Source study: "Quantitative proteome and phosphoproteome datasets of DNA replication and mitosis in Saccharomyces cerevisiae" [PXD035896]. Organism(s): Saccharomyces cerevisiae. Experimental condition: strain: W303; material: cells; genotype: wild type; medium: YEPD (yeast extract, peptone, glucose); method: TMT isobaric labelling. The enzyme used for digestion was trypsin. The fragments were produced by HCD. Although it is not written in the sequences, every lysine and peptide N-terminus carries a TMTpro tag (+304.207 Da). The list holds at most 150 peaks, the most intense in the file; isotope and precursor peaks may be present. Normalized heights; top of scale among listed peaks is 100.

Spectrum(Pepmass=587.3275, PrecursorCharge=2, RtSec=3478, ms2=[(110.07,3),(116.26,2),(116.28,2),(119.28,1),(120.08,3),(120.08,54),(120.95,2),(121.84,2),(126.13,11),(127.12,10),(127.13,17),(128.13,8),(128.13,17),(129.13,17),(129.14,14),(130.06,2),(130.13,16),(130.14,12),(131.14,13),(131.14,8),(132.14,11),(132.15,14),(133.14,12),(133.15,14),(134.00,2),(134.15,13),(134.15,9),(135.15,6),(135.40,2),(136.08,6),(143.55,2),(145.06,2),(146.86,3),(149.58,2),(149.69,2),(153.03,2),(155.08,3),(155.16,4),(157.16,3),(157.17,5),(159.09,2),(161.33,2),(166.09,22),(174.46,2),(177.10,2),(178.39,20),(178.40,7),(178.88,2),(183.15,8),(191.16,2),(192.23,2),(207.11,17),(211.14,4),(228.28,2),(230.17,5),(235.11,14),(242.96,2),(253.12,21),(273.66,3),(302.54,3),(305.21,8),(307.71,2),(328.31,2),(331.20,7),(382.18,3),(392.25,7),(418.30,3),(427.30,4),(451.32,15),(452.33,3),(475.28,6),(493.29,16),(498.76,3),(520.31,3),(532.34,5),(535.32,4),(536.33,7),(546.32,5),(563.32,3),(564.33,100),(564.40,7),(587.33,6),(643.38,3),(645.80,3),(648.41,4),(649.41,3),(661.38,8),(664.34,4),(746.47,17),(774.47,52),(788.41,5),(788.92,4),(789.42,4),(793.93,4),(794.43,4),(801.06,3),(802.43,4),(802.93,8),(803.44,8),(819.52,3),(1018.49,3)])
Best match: STAPIFSF, probability 99%
PTMs: only the fixed ones
Calculated monoisotopic mass: 1172.6402 Da
Share of listed intensity explained: 69%
Protein: Nucleoporin NUP1 (NUP1, P20676)
Residues: 443-450
Measured neutral mass: 1172.640 Da
Cleavage: one end was not made by the enzyme
Stretches of unproven order: none
Ion assignments:
120.08: imm F
126.13: reporter
127.12: reporter
127.13: reporter
128.13: reporter
128.13: reporter
129.13: reporter
129.14: reporter
130.13: reporter
130.14: reporter
131.14: reporter
131.14: reporter
132.14: reporter
132.15: reporter
133.14: reporter
133.15: reporter
134.15: reporter
134.15: reporter
135.15: reporter
166.09: y1
183.15: internal PI-CO
211.14: internal PI
235.11: y2-H2O
253.12: y2
305.21: tag ion
382.18: y3-H2O
392.25: b1
475.28: b2-H2O
493.29: b2
536.33: a3
546.32: b3-H2O
564.33: b3
643.38: b4-H2O
661.38: b4
746.47: a5
774.47: b5